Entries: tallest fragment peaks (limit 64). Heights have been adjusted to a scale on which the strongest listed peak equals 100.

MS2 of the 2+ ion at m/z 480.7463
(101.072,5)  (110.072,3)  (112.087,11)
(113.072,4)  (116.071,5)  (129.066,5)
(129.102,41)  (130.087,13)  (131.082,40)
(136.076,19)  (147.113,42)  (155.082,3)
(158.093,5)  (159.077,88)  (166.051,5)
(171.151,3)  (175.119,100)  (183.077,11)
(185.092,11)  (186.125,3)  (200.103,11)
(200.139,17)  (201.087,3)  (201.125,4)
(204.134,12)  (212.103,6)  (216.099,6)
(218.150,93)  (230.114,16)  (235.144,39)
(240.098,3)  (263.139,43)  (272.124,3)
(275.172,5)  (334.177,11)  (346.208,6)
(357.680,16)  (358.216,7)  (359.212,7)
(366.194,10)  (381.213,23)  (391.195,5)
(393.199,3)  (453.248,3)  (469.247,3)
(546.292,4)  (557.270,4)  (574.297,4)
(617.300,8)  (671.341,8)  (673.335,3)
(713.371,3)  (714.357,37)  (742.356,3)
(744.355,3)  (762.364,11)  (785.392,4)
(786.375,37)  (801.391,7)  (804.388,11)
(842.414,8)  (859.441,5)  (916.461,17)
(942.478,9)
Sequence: TGAPSRTDR
Confidence: 99%
Molecular formula: C37H65N15O15 | Calculated mass: 959.4785 Da | Precursor mass error: -0.4 ppm | Share of listed intensity explained: 45% | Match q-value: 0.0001 | Protein's organism: Bacillus subtilis | Order not shown by the fragments: P4-R6
Peak annotations: int(GA-28) = 101.07, R-17 immonium = 112.09, int(GA) = 129.07, a2 = 131.08, y1-17 = 158.09, b2 = 159.08, y1 = 175.12, int(PS) = 185.09, b3-18 = 212.10, b3 = 230.11, y6-17^2+ = 357.68, y6^2+ = 366.19, y3 = 391.20, y7-17^2+ = 393.20, int(PSRTD) = 557.27, y5-17 = 617.30, b7 = 671.34, y6-18 = 713.37, y6-17 = 714.36, y7-17 = 785.39, b8 = 786.38, y8-17 = 842.41, y8 = 859.44

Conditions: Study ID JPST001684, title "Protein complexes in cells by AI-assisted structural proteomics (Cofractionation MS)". The sample material stems from Bacillus subtilis subsp. subtilis str. 168. Sample conditions: strain: 168. The protein sample was treated with trypsin for digestion. Instrument used: Q Exactive.